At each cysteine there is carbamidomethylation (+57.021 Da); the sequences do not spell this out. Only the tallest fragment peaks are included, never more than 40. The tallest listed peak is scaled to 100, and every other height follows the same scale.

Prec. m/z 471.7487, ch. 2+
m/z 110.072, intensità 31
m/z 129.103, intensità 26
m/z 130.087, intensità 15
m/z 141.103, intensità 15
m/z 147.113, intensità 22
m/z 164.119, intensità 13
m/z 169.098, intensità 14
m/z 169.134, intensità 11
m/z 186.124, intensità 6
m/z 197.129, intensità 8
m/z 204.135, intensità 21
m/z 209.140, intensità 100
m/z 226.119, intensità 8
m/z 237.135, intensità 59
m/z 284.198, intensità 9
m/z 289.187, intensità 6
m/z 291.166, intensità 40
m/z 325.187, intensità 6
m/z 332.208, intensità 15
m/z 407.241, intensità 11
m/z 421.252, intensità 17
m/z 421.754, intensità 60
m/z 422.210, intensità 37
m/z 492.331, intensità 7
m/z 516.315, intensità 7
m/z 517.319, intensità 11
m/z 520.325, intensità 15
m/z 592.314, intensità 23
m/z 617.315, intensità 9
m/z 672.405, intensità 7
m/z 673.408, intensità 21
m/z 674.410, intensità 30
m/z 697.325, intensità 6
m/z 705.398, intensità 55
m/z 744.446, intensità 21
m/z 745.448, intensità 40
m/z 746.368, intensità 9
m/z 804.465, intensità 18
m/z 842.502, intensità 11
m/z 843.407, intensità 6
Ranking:
1) VPEEEIAR (90%)
Modified residues: none
Matched intensity: 10%
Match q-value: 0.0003
Residues the ladder does not order: E4-I6, A7-R8
What each peak is:
169.13	a2
197.13	b2
422.21	y7 2+
617.32	y5
697.33	b6
746.37	y6
843.41	y7

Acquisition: Origin (species): Moorella thermoacetica ATCC 39073. Recorded for this sample: strain: ATCC 39073. Digestion enzyme: trypsin. Setup: Orbitrap Fusion Lumos, HCD.